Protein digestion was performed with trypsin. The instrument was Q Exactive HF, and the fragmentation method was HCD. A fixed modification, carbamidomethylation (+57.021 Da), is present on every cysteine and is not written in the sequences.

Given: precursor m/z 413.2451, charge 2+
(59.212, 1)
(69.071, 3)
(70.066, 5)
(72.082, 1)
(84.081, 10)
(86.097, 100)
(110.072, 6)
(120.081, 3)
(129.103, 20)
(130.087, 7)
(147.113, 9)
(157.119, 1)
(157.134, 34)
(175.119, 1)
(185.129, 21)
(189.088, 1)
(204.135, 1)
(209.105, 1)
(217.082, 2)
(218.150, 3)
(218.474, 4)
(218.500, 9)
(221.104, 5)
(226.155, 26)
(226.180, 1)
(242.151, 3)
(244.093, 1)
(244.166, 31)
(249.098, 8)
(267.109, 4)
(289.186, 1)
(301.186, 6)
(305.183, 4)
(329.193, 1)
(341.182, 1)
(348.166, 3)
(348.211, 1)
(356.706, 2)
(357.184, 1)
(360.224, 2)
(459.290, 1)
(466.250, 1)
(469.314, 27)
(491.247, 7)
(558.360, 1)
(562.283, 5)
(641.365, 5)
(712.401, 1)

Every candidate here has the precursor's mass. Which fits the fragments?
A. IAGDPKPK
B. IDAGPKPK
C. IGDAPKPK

The answer is A. The counts of b and y ions that match are 8 for A, 5 for B and 5 for C.

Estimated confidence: 99%
Fragment ions:
m/z 70.066: immonium P
m/z 84.081: immonium K-NH3
m/z 86.097: immonium L/I
m/z 129.103: y1-H2O
m/z 130.087: y1-NH3
m/z 147.113: y1
m/z 157.134: a2
m/z 185.129: b2
m/z 226.155: y2-H2O
m/z 242.151: b3
m/z 244.093: int AGD
m/z 244.166: y2
m/z 341.182: int DPK
m/z 356.706: y7^2
m/z 469.314: y4
m/z 641.365: y6
m/z 712.401: y7